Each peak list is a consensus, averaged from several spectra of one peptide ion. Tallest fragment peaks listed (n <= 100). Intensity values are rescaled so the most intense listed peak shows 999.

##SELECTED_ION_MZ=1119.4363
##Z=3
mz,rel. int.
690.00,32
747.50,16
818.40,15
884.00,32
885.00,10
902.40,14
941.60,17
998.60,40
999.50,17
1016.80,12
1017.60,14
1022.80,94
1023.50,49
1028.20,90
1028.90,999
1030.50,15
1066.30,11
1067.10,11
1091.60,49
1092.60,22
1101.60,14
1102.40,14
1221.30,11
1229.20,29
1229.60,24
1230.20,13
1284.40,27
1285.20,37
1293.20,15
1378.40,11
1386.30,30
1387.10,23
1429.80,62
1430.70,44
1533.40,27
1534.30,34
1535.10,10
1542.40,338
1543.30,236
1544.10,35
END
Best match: C(cam)IPQSWQC(cam)DSVNDC(cam)LDNSDEDTSHC(cam)ASR - 90%
Elemental formula: C130H198N42O55S4
Source protein: Low-density lipoprotein receptor-related protein 2 (Lrp2, P98158)
Protein positions: 3608-3635
Protein's organism: Rattus norvegicus
Residues the ladder does not order: C1-I2, P3-Q4, W6-Q7, C8-D9, S10-V11, N12-D13, C14-D16, N17-R28
Interpreted peaks: y12++ (690.00) | y15++ (884.00) | y17++ (998.60) | y19++ (1091.60) | y21++ (1229.20) | y23++ (1386.30) | y24++ (1429.80) | y26++ (1542.40) | y26-H2O+++ or y26-NH3+++ (1022.80)

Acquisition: Organism(s): Rattus norvegicus. Fragmented using CID. Low-resolution MS/MS; allow 0.5 m/z on fragment masses.